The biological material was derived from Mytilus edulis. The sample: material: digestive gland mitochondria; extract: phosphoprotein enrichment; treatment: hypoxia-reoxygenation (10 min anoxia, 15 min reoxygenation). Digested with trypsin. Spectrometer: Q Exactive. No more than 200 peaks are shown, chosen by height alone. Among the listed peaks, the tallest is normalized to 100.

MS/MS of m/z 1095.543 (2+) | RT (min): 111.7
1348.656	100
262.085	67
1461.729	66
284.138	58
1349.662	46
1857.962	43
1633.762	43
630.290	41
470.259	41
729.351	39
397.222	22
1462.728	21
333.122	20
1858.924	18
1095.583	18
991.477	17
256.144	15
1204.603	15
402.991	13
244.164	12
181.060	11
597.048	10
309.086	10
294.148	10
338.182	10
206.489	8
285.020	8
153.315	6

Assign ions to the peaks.
244.164: y2; 256.144: int(PW-CO); 262.085: b2; 284.138: int(PW); 333.122: b3; 397.222: int(PWI); 470.259: y4; 630.290: y5; 991.477: y8; 1204.603: y10; 1348.656: y12; 1349.662: y12 M+1; 1461.729: b13; 1462.728: b13 M+1; 1857.962: y16

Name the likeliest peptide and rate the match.
NM[+15.9949]APWIIGSNVYVVC[+57.0215]PEPK
Estimated confidence: 99%